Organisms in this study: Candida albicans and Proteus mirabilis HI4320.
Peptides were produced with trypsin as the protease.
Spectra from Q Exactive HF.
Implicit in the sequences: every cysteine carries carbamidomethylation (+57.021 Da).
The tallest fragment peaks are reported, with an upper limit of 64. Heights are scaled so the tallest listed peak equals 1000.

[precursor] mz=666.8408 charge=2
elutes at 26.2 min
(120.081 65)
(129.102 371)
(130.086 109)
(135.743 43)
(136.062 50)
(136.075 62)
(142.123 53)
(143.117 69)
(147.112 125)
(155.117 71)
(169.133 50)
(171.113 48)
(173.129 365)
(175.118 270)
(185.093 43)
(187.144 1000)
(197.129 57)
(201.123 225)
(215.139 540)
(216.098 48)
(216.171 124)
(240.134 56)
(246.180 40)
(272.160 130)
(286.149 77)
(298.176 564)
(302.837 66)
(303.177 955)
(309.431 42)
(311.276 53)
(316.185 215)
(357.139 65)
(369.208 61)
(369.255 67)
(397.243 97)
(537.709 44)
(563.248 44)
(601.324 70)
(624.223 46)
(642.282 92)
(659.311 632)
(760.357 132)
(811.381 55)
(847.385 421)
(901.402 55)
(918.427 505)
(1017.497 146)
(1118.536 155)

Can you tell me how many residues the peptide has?
Peptide length = 13 residues.

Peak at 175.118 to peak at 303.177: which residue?
The spacing of 128.059 matches glutamine (Q), whose residue mass is 128.059.

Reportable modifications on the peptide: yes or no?
No, none to report.

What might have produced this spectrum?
{"TLTVASTPGSDQR": "99%"}

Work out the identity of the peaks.
143.117 is int(VA-CO); 171.113 is int(VA); 173.129 is int(TV-CO); 175.118 is y1; 187.144 is a2; 197.129 is b2-H2O; 201.123 is int(TV); 215.139 is b2; 272.160 is int(TVA); 286.149 is y2-NH3; 298.176 is b3-H2O; 303.177 is y2; 316.185 is b3; 357.139 is int(PGSD); 397.243 is b4-H2O; 642.282 is y6-NH3; 659.311 is y6; 760.357 is y7; 847.385 is y8; 901.402 is y9-NH3; 918.427 is y9; 1017.497 is y10; 1118.536 is y11

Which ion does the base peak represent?
What appears at m/z 187.144 is a2, namely the first 2 residues (TL), charge 1+, minus CO.

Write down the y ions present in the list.
y1, y2, y6, y7, y8, y9, y10 and y11.

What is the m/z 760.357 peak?
Peak m/z 760.357 -> y7: the last 7 residues (TPGSDQR), charge 1+.

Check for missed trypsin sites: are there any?
None.